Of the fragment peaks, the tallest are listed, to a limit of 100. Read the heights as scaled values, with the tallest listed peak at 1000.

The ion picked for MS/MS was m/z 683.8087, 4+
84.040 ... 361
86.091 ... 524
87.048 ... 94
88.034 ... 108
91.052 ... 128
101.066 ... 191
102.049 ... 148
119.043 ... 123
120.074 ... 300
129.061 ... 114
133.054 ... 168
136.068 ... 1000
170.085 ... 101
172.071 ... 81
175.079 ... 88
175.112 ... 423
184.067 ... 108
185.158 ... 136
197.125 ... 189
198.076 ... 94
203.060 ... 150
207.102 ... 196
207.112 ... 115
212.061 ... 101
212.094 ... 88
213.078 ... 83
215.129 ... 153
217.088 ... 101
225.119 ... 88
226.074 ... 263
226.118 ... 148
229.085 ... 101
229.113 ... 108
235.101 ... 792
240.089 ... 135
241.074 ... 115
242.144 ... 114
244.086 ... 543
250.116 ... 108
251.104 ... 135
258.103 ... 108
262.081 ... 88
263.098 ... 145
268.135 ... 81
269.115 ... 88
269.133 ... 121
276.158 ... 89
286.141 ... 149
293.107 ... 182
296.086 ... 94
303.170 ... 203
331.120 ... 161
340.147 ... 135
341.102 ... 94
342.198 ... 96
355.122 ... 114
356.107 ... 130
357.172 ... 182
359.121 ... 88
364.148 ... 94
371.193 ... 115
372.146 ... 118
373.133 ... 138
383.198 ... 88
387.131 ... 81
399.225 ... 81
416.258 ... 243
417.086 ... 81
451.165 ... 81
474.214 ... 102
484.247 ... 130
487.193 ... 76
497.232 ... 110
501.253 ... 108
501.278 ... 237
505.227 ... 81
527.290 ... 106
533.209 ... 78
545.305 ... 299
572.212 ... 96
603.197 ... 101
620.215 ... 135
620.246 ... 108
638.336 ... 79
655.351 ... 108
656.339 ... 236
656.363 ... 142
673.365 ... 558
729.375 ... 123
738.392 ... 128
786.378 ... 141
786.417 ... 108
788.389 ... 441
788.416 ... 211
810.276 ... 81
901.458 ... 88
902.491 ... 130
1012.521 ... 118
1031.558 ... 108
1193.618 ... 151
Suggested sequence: DFNNEQNYSDQIAYEIDQEIQR
P(correct): 90%
Chemical formula: C116H170N32O45
Monoisotopic mass: 2731.1998 Da
Precursor mass error: +2.2 ppm
Matched intensity: 15%
Backbone bonds with an ion: 6 of 21
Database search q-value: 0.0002
Protein: ATP-dependent zinc metalloprotease FtsH (ftsH, P37476)
Protein positions: 538-559
Species: Bacillus subtilis
Precursor neutral mass: 2731.206 Da
Ion assignments: 416.258 (y3), 545.305 (y4), 673.365 (y5), 788.389 (y6), 901.458 (y7), 263.098 (b2), 527.290 (y4-H2O), 655.351 (y5-H2O), 656.339 (y5-NH3), 1012.521 (y8-H2O), 603.197 (b5-NH3)

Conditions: Source organism: Bacillus subtilis. Digestion protease: trypsin. Run on TripleTOF 5600.